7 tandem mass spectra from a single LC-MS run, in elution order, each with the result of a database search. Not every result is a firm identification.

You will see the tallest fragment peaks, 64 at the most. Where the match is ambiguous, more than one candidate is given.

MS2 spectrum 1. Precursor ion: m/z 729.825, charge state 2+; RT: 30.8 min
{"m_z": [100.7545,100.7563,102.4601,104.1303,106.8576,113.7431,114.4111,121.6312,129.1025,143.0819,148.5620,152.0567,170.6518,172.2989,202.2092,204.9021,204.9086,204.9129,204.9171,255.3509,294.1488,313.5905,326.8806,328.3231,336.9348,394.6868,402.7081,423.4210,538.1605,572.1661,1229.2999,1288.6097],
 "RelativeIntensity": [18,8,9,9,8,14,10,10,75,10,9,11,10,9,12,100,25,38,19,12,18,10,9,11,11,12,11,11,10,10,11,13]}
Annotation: y2 +M[Oxidation]K 294.1488, y1-H2O 129.1025
Match: KFDEESVQSDM[Oxidation]K
Estimated confidence: toss-up, 60%
Runners-up: nothing close
Observed mass: 1457.635 Da

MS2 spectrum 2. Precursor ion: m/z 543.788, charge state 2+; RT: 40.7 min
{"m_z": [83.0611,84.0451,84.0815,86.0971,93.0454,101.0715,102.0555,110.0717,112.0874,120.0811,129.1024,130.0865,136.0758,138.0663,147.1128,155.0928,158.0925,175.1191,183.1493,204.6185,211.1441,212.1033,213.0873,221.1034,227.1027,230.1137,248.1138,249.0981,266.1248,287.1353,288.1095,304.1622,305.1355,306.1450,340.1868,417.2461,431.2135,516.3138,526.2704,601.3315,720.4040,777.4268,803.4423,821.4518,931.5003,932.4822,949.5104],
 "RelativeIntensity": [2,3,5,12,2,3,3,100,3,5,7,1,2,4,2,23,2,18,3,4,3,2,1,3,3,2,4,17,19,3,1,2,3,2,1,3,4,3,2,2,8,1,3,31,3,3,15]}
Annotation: y1 +R 175.1191, y2 +E 304.1622, y3 +I 417.2461, y4 +V 516.3138, y6 +GF 720.4040, y7 +T 821.4518, y8 +Q 949.5104, b2 +HQ 266.1248, y1-NH3 158.0925, y2-NH3 287.1353, y7-H2O 803.4423, y8-H2O 931.5003, y8-NH3 932.4822, b2-H2O 248.1138, b2-NH3 249.0981, internal-QT-H2O 212.1033, internal-QT 230.1137, internal-TGF 306.1450, E-H2O immonium 84.0451, L/I immonium 86.0971, Q immonium 101.0715, E immonium 102.0555, H immonium 110.0717, R-NH3 immonium 112.0874, F immonium 120.0811
Match: HQTGFVIER
Estimated confidence: near certain, 99%
Runners-up: nothing close
Observed mass: 1085.561 Da

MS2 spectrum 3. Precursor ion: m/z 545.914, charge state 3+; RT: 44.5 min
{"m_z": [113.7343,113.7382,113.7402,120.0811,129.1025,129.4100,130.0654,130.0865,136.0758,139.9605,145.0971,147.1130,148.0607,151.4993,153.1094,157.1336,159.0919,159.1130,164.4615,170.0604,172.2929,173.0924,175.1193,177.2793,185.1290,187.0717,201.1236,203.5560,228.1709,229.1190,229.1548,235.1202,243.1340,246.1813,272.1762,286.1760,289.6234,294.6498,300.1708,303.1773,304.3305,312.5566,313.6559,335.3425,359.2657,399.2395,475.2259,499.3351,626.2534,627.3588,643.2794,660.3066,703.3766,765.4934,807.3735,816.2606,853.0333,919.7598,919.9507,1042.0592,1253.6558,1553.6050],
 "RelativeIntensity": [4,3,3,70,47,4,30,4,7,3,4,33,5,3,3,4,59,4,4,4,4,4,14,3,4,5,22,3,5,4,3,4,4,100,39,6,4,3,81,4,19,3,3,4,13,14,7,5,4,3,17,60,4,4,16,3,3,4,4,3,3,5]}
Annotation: y1 +R 175.1193, y4 +NGE 475.2259, y6 +GQ 660.3066, y7 +F 807.3735, b6 643.2794, b6-NH3 626.2534, F immonium 120.0811, W immonium 159.0919
Match: KNDNGNWFGQNGER
Estimated confidence: very likely, 90%
Runners-up: nothing close
Observed mass: 1634.720 Da

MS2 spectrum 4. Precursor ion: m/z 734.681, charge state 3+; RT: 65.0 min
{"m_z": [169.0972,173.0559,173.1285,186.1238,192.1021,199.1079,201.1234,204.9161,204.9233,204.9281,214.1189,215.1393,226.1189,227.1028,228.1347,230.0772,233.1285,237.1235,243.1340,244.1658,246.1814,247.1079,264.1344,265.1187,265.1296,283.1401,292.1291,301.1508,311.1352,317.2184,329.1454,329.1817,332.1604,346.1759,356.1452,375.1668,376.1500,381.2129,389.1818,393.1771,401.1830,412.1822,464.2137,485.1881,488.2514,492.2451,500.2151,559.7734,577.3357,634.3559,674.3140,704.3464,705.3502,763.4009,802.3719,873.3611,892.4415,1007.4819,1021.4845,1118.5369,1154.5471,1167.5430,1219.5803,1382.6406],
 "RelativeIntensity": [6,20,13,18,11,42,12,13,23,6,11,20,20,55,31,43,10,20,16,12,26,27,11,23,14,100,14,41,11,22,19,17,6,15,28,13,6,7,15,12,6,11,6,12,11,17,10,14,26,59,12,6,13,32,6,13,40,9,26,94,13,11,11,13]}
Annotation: y2 +VK 246.1814, y3 +A 317.2184, y5 +PY 577.3357, y6 +G 634.3559, y7 +E 763.4009, y8 +E 892.4415, y9 +E 1021.4845, y10 +P 1118.5369, y10++ 559.7734, y11 +T 1219.5803, y12 +Y 1382.6406, b2 +GD 173.0559, b3 +G 230.0772, b4 +V 329.1454, b4-H2O 311.1352, b7-H2O 674.3140, b8-H2O 802.3719, a4 301.1508, internal-TVQ 329.1817, internal-PYA 332.1604, internal-PEE 356.1452, internal-QYT-H2O 375.1668, internal-GPYA 389.1818, internal-QYT 393.1771, internal-PEEE 485.1881, internal-YTVQ 492.2451
Match: GDGVYTVQYTPEEEGPYAVK
Estimated confidence: near certain, 99%
Runners-up: nothing close
Observed mass: 2201.021 Da

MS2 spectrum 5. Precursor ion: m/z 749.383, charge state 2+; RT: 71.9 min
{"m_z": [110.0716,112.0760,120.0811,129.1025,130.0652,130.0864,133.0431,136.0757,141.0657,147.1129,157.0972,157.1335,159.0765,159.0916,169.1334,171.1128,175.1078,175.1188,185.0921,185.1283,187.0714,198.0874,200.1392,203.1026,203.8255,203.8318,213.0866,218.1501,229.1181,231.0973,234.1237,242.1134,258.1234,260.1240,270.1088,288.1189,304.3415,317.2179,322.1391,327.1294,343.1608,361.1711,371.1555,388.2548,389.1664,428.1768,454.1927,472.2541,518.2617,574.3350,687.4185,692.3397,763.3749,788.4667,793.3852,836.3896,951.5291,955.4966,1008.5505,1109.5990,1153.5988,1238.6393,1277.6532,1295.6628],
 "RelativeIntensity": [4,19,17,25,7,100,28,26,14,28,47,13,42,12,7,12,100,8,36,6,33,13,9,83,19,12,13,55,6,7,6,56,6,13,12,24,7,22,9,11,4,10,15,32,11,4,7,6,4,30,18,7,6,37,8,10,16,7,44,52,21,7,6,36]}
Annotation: y1 +K 147.1129, y2 +A 218.1501, y3 +V 317.2179, y4 +A 388.2548, y5 +W 574.3350, y6 +L 687.4185, y7 +T 788.4667, y8 +Y 951.5291, y9 +G 1008.5505, y10 +T 1109.5990, y11 +E 1238.6393, y12 +G 1295.6628, b2 +TT 203.1026, b3 +G 260.1240, b4 +E 389.1664, y1-H2O 129.1025, y1-NH3 130.0864, y2-H2O 200.1392, y12-H2O 1277.6532, b2-H2O 185.0921, b3-H2O 242.1134, b4-H2O 371.1555, a2 175.1078, a4 361.1711, internal-TG-H2O 141.0657, internal-TG 159.0765, internal-AV 171.1128, internal-GE 187.0714, internal-ET-H2O 213.0866, internal-ET 231.0973, internal-WA 258.1234, internal-TGE-H2O 270.1088, internal-TGE 288.1189, internal-TGY 322.1391, internal-TLWA 472.2541, Y immonium 136.0757, W immonium 159.0916
Match: TTGETGYTLWAVAK
Estimated confidence: near certain, 99%
Runners-up: nothing close
Observed mass: 1496.751 Da

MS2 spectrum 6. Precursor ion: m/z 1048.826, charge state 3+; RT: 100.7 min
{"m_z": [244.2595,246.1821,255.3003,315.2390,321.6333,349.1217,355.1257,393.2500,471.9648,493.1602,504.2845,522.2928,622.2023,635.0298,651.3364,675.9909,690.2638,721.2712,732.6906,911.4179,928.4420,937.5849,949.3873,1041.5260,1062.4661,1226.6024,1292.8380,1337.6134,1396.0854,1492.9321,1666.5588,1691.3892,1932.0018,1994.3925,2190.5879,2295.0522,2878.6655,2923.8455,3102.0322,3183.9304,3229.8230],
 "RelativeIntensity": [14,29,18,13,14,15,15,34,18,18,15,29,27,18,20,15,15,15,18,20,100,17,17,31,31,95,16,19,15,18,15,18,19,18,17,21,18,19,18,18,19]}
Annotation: y2 +VK 246.1821, y3 +F 393.2500, y4 +E 522.2928, y5 +E 651.3364, y7 +NY 928.4420, y8 +I 1041.5260, y10 +GQ 1226.6024, b4 493.1602, b5 +E 622.2023, b6 +V 721.2712, b8 +DL 949.3873, b9 +L 1062.4661, y4-H2O 504.2845, y7-NH3 911.4179
Match: M[Oxidation]TDEEVDLLVSGLEDQQGQINYEEFVK
Estimated confidence: very likely, 90%
Runners-up: nothing close
Observed mass: 3143.456 Da

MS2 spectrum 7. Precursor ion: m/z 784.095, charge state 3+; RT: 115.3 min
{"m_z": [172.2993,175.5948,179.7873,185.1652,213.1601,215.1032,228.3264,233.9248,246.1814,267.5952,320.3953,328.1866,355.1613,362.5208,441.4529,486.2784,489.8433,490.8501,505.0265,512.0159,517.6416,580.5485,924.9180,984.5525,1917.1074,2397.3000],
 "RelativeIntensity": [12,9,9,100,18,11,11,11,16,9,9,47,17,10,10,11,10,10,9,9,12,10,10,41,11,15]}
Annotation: y2 +VK 246.1814, y8 984.5525, b2 +VL 213.1601, b3 +D 328.1866, a2 185.1652, internal-DV 215.1032
Match: VLDVSAITEYFKPLNDWLVK
Estimated confidence: toss-up, 60%
Runners-up: nothing close
Observed mass: 2349.263 Da

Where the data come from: The protein sample was treated with trypsin for digestion. Mass spectrometer: Q Exactive.